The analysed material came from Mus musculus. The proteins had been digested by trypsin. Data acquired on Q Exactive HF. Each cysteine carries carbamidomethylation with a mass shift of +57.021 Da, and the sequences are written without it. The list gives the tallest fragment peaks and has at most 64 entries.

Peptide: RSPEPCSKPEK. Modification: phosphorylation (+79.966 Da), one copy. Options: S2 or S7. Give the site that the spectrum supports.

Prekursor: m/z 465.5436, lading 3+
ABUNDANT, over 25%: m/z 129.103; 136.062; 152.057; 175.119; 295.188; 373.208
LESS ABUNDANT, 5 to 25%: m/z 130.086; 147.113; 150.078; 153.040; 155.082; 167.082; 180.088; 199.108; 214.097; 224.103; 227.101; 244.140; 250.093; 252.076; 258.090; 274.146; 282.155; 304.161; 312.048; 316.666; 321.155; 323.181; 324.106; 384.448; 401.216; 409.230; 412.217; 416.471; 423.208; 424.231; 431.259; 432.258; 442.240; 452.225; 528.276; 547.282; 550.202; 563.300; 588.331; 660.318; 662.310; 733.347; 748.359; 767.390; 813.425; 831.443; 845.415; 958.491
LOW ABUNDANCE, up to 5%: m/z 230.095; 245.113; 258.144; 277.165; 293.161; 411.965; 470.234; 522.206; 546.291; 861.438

The peptide is RS[+79.9663]PEPCSKPEK; the site is S2. Supporting ion data: b2+ at 324.106, b4+ at 550.202 and y7+ at 845.415. Fit: S2, not S7.

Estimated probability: 0.99
Identified fragments:
129.103 y1-H2O+
130.086 y1-NH3+
147.113 y1+
258.144 y2-H2O+
323.181 b3-H3PO4+
324.106 b2+
373.208 y3+
423.208 y7++
452.225 b4-H3PO4+
522.206 a4+
550.202 b4+
588.331 y5+
748.359 y6+
845.415 y7+